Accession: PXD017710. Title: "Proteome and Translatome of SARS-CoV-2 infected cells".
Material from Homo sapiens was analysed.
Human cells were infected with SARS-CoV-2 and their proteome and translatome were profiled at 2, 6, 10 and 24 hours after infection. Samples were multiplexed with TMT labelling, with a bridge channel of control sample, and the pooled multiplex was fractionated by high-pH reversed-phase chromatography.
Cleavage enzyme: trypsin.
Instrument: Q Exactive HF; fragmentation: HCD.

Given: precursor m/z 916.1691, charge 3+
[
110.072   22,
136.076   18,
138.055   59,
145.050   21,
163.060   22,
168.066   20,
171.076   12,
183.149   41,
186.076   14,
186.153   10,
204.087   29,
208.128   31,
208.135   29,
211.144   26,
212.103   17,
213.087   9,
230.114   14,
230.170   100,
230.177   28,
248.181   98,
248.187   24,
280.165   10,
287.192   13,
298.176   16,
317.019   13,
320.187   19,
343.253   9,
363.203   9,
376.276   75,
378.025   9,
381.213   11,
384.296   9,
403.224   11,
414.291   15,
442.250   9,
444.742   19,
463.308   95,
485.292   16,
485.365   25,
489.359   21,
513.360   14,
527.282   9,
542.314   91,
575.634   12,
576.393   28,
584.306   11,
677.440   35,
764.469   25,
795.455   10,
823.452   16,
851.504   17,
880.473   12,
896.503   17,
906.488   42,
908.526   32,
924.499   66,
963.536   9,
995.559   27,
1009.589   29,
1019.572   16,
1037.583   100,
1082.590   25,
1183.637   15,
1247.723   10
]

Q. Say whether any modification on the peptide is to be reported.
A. Reportable modification: yes; a TMT 6/10/11-plex tag on the N-terminus and a TMT 6/10/11-plex tag on K24.

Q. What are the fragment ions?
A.
mz,ion
183.149,int(LP-CO)
211.144,int(LP)
212.103,int(TQ-H2O)
230.114,int(TQ)
230.170,cleaved tag
280.165,int(PLS-H2O)
287.192,b1
298.176,int(PLS)
376.276,y1
463.308,y2
485.292,b3
527.282,int(PLSTQ)
542.314,b4
576.393,y3
677.440,y4
764.469,y5
795.455,a7
823.452,b7
851.504,y6
896.503,a8
906.488,b8-H2O
908.526,y7
924.499,b8
995.559,y8
1009.589,a9
1019.572,b9-H2O
1037.583,b9
1082.590,y9
1183.637,y10
1247.723,b11

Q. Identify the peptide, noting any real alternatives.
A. (+229.16)-GPTGPPSTLPLSTQTSSGSSTLSK(+229.16)
Posterior probability: 0.99
Could also be: none close

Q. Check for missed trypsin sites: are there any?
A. Missed cleavages: none.

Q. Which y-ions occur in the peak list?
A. y1, y2, y3, y4, y5, y6, y7, y8, y9 and y10.

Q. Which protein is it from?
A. Arf-GAP with SH3 domain, ANK repeat and PH domain-containing protein 1 (ASAP1, Q9ULH1), residues 801 to 824.

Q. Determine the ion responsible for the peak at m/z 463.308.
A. The peak at m/z 463.308 is assigned to y2, which represents the last 2 residues (SK), charge 1+.